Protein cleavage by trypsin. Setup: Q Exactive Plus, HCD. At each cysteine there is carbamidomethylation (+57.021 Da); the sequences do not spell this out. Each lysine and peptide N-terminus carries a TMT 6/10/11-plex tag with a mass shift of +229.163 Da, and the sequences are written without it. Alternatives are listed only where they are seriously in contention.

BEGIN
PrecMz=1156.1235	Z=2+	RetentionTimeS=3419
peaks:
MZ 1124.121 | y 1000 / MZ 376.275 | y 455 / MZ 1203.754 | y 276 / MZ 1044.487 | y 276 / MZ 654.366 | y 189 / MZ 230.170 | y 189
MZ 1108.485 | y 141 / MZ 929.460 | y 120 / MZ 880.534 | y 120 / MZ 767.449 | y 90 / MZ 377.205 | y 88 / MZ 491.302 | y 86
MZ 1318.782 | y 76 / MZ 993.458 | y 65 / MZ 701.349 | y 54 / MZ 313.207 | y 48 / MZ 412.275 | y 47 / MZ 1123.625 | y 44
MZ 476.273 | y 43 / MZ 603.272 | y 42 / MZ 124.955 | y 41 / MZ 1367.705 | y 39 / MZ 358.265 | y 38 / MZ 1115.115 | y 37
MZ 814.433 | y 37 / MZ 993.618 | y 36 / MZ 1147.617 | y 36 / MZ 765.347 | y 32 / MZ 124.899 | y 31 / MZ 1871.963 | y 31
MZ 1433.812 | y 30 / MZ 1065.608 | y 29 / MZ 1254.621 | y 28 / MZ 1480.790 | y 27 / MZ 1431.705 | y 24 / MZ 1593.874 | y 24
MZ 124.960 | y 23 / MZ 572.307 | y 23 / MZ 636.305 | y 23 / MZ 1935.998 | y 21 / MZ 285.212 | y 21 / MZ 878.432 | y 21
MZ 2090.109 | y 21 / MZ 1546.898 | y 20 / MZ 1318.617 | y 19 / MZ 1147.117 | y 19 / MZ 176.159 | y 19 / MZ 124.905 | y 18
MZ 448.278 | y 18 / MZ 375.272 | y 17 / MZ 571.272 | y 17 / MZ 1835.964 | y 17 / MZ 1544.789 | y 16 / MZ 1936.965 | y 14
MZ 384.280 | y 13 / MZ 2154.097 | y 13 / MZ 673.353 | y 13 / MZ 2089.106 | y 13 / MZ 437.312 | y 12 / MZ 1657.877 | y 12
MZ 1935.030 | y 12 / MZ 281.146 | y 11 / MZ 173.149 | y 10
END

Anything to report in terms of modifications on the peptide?
Yes, it is modified: oxidation on M1.

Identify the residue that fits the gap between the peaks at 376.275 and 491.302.
It works out to 115.027, which fits aspartate (D) (residue mass 115.027).

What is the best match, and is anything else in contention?
M[Oxidation]VCELDDPLILIYDK
Probability: 99%

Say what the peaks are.
- 376.275: y1
- 491.302: y2
- 654.366: y3
- 767.449: y4
- 880.534: y5
- 993.618: y6
- 1203.754: y8
- 1318.782: y9
- 1433.812: y10
- 1546.898: y11
- 1835.964: y13
- 1935.030: y14
- 377.205: b1
- 476.273: b2
- 636.305: b3
- 765.347: b4
- 878.432: b5
- 993.458: b6
- 1108.485: b7
- 1318.617: b9
- 1431.705: b10
- 1544.789: b11
- 1657.877: b12
- 358.265: y1-H2O
- 412.275: b2-CH4SO
- 572.307: b3-CH4SO
- 701.349: b4-CH4SO
- 814.433: b5-CH4SO
- 929.460: b6-CH4SO
- 1044.487: b7-CH4SO
- 1254.621: b9-CH4SO
- 1367.705: b10-CH4SO
- 1480.790: b11-CH4SO
- 1593.874: b12-CH4SO
- 1871.963: b14-CH4SO
- 448.278: a2
- 1124.121: prec-CH4SO 2+
- 1147.117: prec-H2O 2+
- 437.312: internal PLIL
- 230.170: tag ion
- 1147.617: prec-H2O 2+ M+1

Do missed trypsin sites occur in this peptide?
No missed cleavages.

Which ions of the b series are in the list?
b1, b2, b3, b4, b5, b6, b7, b9, b10, b11 and b12.

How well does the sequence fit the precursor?
By calculation the m/z is 1156.1201, which means an error of +2.9 ppm.

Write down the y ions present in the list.
y1, y2, y3, y4, y5, y6, y8, y9, y10, y11, y13 and y14.